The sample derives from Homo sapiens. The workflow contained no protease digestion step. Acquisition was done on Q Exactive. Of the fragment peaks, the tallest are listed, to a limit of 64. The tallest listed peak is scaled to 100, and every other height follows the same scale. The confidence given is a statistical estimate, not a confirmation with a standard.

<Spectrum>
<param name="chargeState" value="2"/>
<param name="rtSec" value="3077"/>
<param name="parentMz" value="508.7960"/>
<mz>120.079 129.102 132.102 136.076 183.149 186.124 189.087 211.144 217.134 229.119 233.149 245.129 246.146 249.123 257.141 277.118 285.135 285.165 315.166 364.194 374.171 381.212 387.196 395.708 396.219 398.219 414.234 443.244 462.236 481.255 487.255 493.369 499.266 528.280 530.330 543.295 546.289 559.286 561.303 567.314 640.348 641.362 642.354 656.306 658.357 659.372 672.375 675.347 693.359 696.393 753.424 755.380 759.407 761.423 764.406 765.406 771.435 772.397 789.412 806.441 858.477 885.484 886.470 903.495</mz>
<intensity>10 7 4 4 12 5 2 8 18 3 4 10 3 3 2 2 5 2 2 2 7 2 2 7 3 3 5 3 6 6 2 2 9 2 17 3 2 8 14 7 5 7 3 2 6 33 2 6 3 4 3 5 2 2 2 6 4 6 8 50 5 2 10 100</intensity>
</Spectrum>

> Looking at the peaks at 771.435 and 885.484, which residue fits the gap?
The distance between the peaks is 114.049, which fits the residue mass of asparagine (N), 114.043.

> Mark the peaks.
y1 = 132.102; y2 = 246.146; y5 = 530.330; y6 = 659.372; y7 = 806.441; y8 = 903.495; b2 = 211.144; b4 = 487.255; b6 = 672.375; b7 = 771.435; b8 = 885.484; b8^2+ = 443.244; y2-17 = 229.119; y6-18 = 641.362; y7-17 = 789.412; y8-17 = 886.470; b7-18 = 753.424; a2 = 183.149; int GK = 186.124; int PF-28 = 217.134; int PF = 245.129; int FE-28 = 249.123; int FE = 277.118; int EGK = 315.166; int PFE = 374.171; int EGKV = 414.234; int FEGK = 462.236; int PFEGK = 559.286; int PFEGKV = 658.357; imm F = 120.079

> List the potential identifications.
LPFEGKVNL, 99%